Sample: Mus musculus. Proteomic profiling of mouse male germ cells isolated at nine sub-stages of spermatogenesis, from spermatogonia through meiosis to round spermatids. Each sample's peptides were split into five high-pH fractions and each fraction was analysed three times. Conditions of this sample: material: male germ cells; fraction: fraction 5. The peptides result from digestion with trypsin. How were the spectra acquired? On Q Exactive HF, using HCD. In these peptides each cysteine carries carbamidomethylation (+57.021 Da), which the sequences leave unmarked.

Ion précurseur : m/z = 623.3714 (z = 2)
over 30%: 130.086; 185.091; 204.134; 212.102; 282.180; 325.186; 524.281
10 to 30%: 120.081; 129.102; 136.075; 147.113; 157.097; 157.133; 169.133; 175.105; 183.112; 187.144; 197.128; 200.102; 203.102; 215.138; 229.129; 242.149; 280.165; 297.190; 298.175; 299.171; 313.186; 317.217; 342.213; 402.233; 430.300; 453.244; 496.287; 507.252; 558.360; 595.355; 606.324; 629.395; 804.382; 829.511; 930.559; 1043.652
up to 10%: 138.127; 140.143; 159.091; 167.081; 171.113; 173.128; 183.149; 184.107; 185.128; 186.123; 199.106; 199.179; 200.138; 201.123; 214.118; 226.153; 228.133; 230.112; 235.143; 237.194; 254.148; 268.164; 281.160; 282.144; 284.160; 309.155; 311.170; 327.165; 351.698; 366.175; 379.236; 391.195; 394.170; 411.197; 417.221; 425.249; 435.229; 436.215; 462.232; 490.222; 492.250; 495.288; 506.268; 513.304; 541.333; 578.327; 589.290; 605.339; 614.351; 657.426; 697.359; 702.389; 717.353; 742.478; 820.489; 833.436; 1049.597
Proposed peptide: TTLTSLAQLLGK [0.99]
Mods: none
Calculated monoisotopic mass: 1244.7340 Da
Mass error: -4.6 ppm
Bond coverage: 10 of 11
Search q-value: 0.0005
Protein: GPI-anchor transamidase component PIGS (Pigs, Q6PD26)
Measured neutral mass: 1244.728 Da
Peptide ends: one end was not made by the enzyme
Residues the ladder does not order: none
Peak annotations:
ion	m/z
y1-H2O	129.10
y1-NH3	130.09
y1	147.11
a2	175.11
b2-H2O	185.09
y2-H2O	186.12
b2	203.10
y2	204.13
b3-H2O	298.18
LAQ internal	313.19
y3	317.22
y4	430.30
y5-NH3	541.33
y5	558.36
y6	629.40
y7	742.48
y8	829.51
y9	930.56
y10	1043.65